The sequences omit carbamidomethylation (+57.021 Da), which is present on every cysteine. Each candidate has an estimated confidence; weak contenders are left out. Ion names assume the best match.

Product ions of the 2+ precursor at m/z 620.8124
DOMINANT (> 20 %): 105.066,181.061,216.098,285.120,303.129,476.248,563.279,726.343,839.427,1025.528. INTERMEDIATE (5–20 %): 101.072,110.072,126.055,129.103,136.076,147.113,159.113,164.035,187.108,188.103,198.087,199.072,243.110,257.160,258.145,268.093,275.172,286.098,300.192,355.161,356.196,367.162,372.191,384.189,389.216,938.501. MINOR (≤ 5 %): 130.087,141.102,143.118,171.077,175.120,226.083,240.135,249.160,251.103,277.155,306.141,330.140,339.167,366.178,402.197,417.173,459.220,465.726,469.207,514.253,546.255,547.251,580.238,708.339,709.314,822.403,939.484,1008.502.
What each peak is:
m/z 147.113: y1
m/z 275.172: y2
m/z 389.216: y3
m/z 476.248: y4
m/z 563.279: y5
m/z 726.343: y6
m/z 839.427: y7
m/z 938.501: y8
m/z 1025.528: y9
m/z 216.098: b2
m/z 303.129: b3
m/z 402.197: b4
m/z 129.103: y1-H2O
m/z 130.087: y1-NH3
m/z 257.160: y2-H2O
m/z 258.145: y2-NH3
m/z 372.191: y3-NH3
m/z 459.220: y4-NH3
m/z 546.255: y5-NH3
m/z 708.339: y6-H2O
m/z 709.314: y6-NH3
m/z 355.161: y6-NH3(2+)
m/z 822.403: y7-NH3
m/z 1008.502: y9-NH3
m/z 198.087: b2-H2O
m/z 199.072: b2-NH3
m/z 285.120: b3-H2O
m/z 384.189: b4-H2O
m/z 188.103: a2
m/z 159.113: SV-CO internal
m/z 187.108: SV internal
m/z 243.110: NQ internal
m/z 249.160: LY-CO internal
m/z 251.103: YS internal
m/z 277.155: LY internal
m/z 300.192: SVL internal
m/z 330.140: SNQ internal
m/z 417.173: SSNQ internal
m/z 101.072: Imm-Q
m/z 136.076: Imm-Y
Putative peptide: SQSVLYSSNQK (0.99)
Formula: C52H85N15O20; Mass error: +0.6 ppm; Matched intensity: 74%; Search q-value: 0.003; Precursor neutral mass: 1239.610 Da; Peptide ends: one end was not made by the enzyme

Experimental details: Cleaved with trypsin. Fragmentation was carried out by HCD, with Q Exactive HF as the instrument.